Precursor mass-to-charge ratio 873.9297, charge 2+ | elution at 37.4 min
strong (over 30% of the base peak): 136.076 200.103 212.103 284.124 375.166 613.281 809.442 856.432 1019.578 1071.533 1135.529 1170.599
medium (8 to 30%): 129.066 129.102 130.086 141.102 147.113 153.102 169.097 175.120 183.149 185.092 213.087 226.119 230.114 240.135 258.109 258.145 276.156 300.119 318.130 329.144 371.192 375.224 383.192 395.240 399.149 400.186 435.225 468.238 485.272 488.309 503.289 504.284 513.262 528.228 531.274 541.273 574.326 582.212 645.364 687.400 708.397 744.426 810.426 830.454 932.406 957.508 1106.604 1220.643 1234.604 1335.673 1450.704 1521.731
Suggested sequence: [Carbamidomethyl]-APADDGGSPITGYLVEK
Posterior probability: 70%
What each peak is:
129.066 b1
129.102 y1-H2O
130.086 y1-NH3
136.076 imm(Y)
147.113 y1
226.119 b2
258.145 y2-H2O
276.156 y2
284.124 int PAD
375.224 y3
399.149 int PADD
435.225 int ITGY
488.309 y4
645.364 int PITGYL
708.397 y6
809.442 y7
1019.578 y9
1106.604 y10
1220.643 y12
1335.673 y13
1450.704 y14
1521.731 y15

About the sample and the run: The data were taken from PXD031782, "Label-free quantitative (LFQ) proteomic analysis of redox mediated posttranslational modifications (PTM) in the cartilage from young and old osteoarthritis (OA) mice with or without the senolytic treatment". The material is from Mus musculus. Sample conditions: strain: C57BL/6; material: knee joint cartilage; health: osteoarthritis (anterior cruciate ligament transection). Digestion enzyme: trypsin. Spectra were acquired on Q Exactive HF.